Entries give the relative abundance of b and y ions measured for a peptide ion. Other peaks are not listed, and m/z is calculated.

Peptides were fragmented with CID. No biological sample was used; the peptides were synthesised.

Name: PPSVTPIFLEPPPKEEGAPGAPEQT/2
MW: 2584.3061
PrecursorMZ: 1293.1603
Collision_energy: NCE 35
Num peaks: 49
377.167 1 y3
381.213 9 b4
474.219 83 y4
482.261 77 b5
545.257 14 y5
579.314 12 b6
607.288 2 y12^2
655.815 4 y13^2
692.398 60 b7
699.331 350 y7
704.341 4 y14^2
750.927 3 b14^2
752.868 10 y15^2
770.368 34 y8
815.448 8 b15^2
817.389 3 y16^2
827.389 18 y9
839.466 42 b8
873.931 6 y17^2
879.969 6 b16^2
908.480 7 b17^2
943.999 8 b18^2
947.465 5 y18^2
952.550 83 b9
956.432 19 y10
992.525 7 b19^2
1021.036 13 b20^2
1052.533 9 y20^2
1056.554 63 b21^2
1081.593 738 b10
1085.475 15 y11
1103.057 4 y21^2
1152.592 6 y22^2
1178.646 53 b11
1196.108 5 y23^2
1213.570 10 y12
1275.698 86 b12
1310.622 39 y13
1372.751 3 b13
1407.675 61 y14
1500.846 33 b14
1504.728 999 y15
1629.889 25 b15
1633.770 39 y16
1746.854 29 y17
1758.931 63 b16
1815.953 20 b17
1886.990 276 b18
1893.923 35 y18

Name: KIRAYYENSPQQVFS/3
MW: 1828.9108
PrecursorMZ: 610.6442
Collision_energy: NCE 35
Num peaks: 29
235.166 24 b4^2
242.186 1 b2
253.118 67 y2
316.698 2 b5^2
352.187 5 y3
398.229 6 b6^2
398.287 6 b3
462.751 9 b7^2
469.325 1 b4
480.245 8 y4
519.772 14 b8^2
563.288 39 b9^2
611.814 1 b10^2
632.388 1 b5
675.844 27 b11^2
705.357 7 y6
739.873 135 b12^2
789.407 999 b13^2
792.389 7 y7
794.873 1 y13^2
795.451 2 b6
851.415 1 y14^2
862.941 182 b14^2
906.432 1 y8
924.494 2 b7
1035.474 2 y9
1038.537 1 b8
1222.621 1 b10
1350.680 1 b11

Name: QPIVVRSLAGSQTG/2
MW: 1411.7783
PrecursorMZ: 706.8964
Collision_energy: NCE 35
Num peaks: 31
226.119 6 b2
305.146 98 y3
339.203 48 b3
392.178 52 y4
438.271 24 b4
438.730 42 y9^2
447.282 24 b8^2
449.199 230 y5
488.265 17 y10^2
511.311 6 b10^2
520.236 491 y6
537.340 137 b5
537.799 137 y11^2
554.827 29 b11^2
594.341 40 y12^2
618.857 155 b12^2
633.320 134 y7
669.380 331 b13^2
693.441 50 b6
720.352 80 y8
780.473 17 b7
876.453 999 y9
893.557 158 b8
964.594 265 b9
975.522 215 y10
1021.615 48 b10
1074.590 80 y11
1108.647 82 b11
1187.674 61 y12
1236.706 15 b12
1284.727 2 y13

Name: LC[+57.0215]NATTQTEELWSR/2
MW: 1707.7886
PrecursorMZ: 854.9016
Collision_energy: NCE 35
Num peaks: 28
262.151 116 y2
274.122 115 b2
388.165 53 b3
448.230 535 y3
459.202 190 b4
560.250 132 b5
561.314 426 y4
575.280 47 y9^2
661.297 84 b6
661.323 84 y11^2
690.357 405 y5
718.344 84 y12^2
789.356 286 b7
798.360 196 y13^2
819.400 518 y6
890.404 112 b8
920.447 756 y7
1019.446 119 b9
1048.506 474 y8
1148.489 181 b10
1149.553 999 y9
1250.601 760 y10
1261.573 350 b11
1321.638 228 y11
1435.681 571 y12
1447.652 303 b12
1534.684 74 b13
1595.712 11 y13

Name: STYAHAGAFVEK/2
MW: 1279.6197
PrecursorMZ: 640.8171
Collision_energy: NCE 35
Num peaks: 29
189.087 1 b2
276.155 66 y2
316.145 7 b6^2
352.150 19 b3
361.198 4 y7^2
375.224 27 y3
380.175 7 b8^2
423.187 34 b4
429.727 88 y8^2
453.709 16 b9^2
465.246 33 y9^2
503.243 5 b10^2
522.292 41 y4
546.777 123 y10^2
560.246 69 b5
567.764 60 b11^2
593.329 39 y5
597.301 52 y11^2
631.283 999 b6
650.351 71 y6
688.305 10 b7
721.388 126 y7
759.342 35 b8
858.447 136 y8
906.410 61 b9
929.484 48 y9
1005.479 86 b10
1092.547 21 y10
1134.521 64 b11

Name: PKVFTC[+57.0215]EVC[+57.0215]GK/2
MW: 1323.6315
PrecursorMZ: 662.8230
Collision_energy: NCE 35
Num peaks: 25
204.134 27 y2
226.155 256 b2
287.173 1 b5^2
325.223 276 b3
364.165 177 y3
427.181 9 y7^2
463.233 129 y4
472.292 132 b4
481.244 4 b8^2
550.249 5 y9^2
561.260 11 b9^2
573.340 93 b5
589.770 26 b10^2
592.276 93 y5
614.297 304 y10^2
733.370 53 b6
752.307 217 y6
853.354 436 y7
862.413 116 b7
961.481 184 b8
1000.423 887 y8
1099.491 999 y9
1121.512 111 b9
1178.533 136 b10
1227.586 14 y10

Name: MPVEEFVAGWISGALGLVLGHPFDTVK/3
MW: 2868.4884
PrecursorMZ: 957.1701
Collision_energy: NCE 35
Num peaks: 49
305.166 8 y5^2
328.169 70 b3
347.229 39 y3
422.222 9 y7^2
457.212 76 b4
462.256 51 y4
507.274 81 y9^2
586.254 121 b5
613.351 46 y11^2
641.861 65 y12^2
698.403 65 y13^2
706.377 350 y6
733.323 107 b6
762.433 152 y15^2
805.949 232 y16^2
832.391 216 b7
843.436 264 y7
862.491 236 y17^2
900.457 635 y8
903.428 271 b8
960.450 39 b9
984.041 856 y19^2
1013.541 223 y9
1019.560 999 y20^2
1069.094 360 y21^2
1112.610 231 y10
1142.628 464 y22^2
1146.529 159 b10
1204.627 75 b23^2
1207.149 166 y23^2
1225.694 70 y11
1259.613 122 b11
1262.141 163 b24^2
1271.671 436 y24^2
1282.715 201 y12
1312.665 38 b25^2
1321.205 146 y25^2
1346.645 67 b12
1362.199 91 b26^2
1395.799 34 y13
1403.666 12 b13
1474.703 43 b14
1523.858 8 y15
1587.788 17 b15
1610.890 24 y16
1644.809 6 b16
1723.974 14 y17
1757.893 22 b17
1970.046 17 b19

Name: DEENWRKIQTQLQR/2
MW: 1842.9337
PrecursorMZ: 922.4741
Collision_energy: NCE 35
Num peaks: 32
303.178 5 y2
374.119 3 b3
416.262 10 y3
488.162 7 b4
507.806 5 y8^2
536.265 2 b8^2
544.320 12 y4
585.857 7 y9^2
600.294 2 b9^2
645.368 30 y5
674.242 10 b5
678.897 37 y10^2
735.918 220 y11^2
771.389 8 b12^2
773.426 58 y6
800.439 284 y12^2
830.343 38 b6
835.418 23 b13^2
864.961 999 y13^2
886.510 70 y7
958.438 19 b7
1014.605 122 y8
1071.522 16 b8
1170.707 2 y9
1199.580 19 b9
1300.628 5 b10
1356.786 1 y10
1428.687 11 b11
1470.829 1 y11
1541.771 10 b12
1599.871 1 y12
1669.829 31 b13

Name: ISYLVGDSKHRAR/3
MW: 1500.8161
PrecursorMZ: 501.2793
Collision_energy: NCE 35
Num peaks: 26
175.119 69 y1
201.123 139 b2
246.156 5 y2
270.162 31 y4^2
334.209 7 y5^2
364.187 62 b3
377.725 234 y6^2
402.257 17 y3
435.239 404 y7^2
463.749 688 y8^2
477.271 54 b4
513.284 420 y9^2
539.316 13 y4
550.790 22 b10^2
569.826 318 y10^2
576.339 40 b5
633.361 12 b6
651.357 784 y11^2
664.359 22 b12^2
667.411 3 y5
694.873 999 y12^2
748.388 22 b7
754.443 12 y6
835.420 1 b8
869.470 1 y7
963.515 4 b9

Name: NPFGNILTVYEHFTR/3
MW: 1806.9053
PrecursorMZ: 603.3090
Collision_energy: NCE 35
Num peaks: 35
175.119 11 y1
212.103 43 b2
212.121 43 y3^2
276.167 11 y2
280.651 37 y4^2
345.172 14 y5^2
359.171 91 b3
416.193 25 b4
423.235 36 y3
426.704 97 y6^2
476.238 60 y7^2
526.762 285 y8^2
530.236 33 b5
560.294 116 y4
583.304 533 y9^2
639.846 147 y10^2
643.320 36 b6
689.337 61 y5
693.346 99 b12^2
696.867 161 y11^2
725.378 999 y12^2
756.404 15 b7
766.880 19 b13^2
798.912 729 y13^2
817.404 20 b14^2
847.438 64 y14^2
852.400 83 y6
857.452 27 b8
951.468 14 y7
956.520 19 b9
1052.516 34 y8
1119.583 7 b10
1165.600 2 y9
1248.626 2 b11
1278.684 2 y10

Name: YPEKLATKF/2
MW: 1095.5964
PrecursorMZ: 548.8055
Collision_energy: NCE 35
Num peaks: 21
166.086 19 y1
261.123 83 b2
290.179 1 y5^2
294.181 57 y2
316.176 2 b5^2
354.226 6 y6^2
390.166 68 b3
395.229 45 y3
402.219 9 b7^2
418.747 39 y7^2
466.266 999 y4
467.274 912 y8^2
518.261 84 b4
579.350 90 y5
631.345 50 b5
702.382 99 b6
707.445 107 y6
803.430 176 b7
836.488 169 y7
931.525 50 b8
933.540 87 y8

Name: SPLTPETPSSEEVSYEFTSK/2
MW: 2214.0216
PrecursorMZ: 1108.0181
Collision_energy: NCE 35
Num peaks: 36
335.193 14 y3
399.224 168 b4
482.261 63 y4
496.277 3 b5
611.304 66 y5
625.319 33 b6
653.296 3 y11^2
726.367 109 b7
745.338 34 y13^2
774.367 73 y6
795.862 74 y14^2
823.420 14 b8
860.383 11 y15^2
861.399 220 y7
908.910 832 y16^2
910.452 71 b9
959.434 399 y17^2
960.467 115 y8
997.484 14 b10
1015.976 47 y18^2
1126.526 15 b11
1218.552 35 y10
1255.569 35 b12
1305.584 39 y11
1354.637 97 b13
1392.617 40 y12
1441.669 22 b14
1489.669 865 y13
1590.717 173 y14
1604.733 26 b15
1719.760 36 y15
1733.775 39 b16
1816.812 999 y16
1880.844 13 b17
1917.860 62 y17
1981.891 13 b18

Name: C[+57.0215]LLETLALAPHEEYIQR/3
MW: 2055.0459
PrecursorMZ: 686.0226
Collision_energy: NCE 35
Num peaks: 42
274.122 79 b2
290.166 1 y4^2
303.178 4 y2
354.687 3 y5^2
387.206 113 b3
416.262 5 y3
419.209 1 y6^2
487.738 73 y7^2
516.249 47 b4
536.265 207 y8^2
571.783 284 y9^2
579.325 19 y4
610.329 10 b11^2
617.296 20 b5
628.325 92 y10^2
663.844 133 y11^2
674.850 34 b12^2
708.367 13 y5
720.386 202 y12^2
730.380 26 b6
739.371 4 b13^2
770.910 340 y13^2
801.417 30 b7
820.903 5 b14^2
835.431 508 y14^2
837.410 26 y6
877.445 5 b15^2
891.973 999 y15^2
914.502 43 b8
941.474 16 b16^2
948.515 25 y16^2
974.469 61 y7
985.539 18 b9
1071.522 106 y8
1082.591 1 b10
1142.559 32 y9
1219.650 1 b11
1255.643 8 y10
1326.680 5 y11
1439.764 1 y12
1540.812 1 y13
1640.799 1 b14

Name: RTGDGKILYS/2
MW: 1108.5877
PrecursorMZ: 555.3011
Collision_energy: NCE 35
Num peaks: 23
244.117 1 b5^2
258.156 17 b2
269.113 228 y2
308.164 12 b6^2
312.192 1 y5^2
315.178 25 b3
364.706 150 b7^2
382.197 33 y3
421.248 340 b8^2
430.204 526 b4
477.251 7 y9^2
487.226 65 b5
495.281 27 y4
502.780 999 b9^2
615.321 273 b6
623.376 5 y5
680.398 288 y6
728.405 286 b7
795.425 10 y7
841.489 592 b8
852.446 12 y8
953.494 18 y9
1004.552 7 b9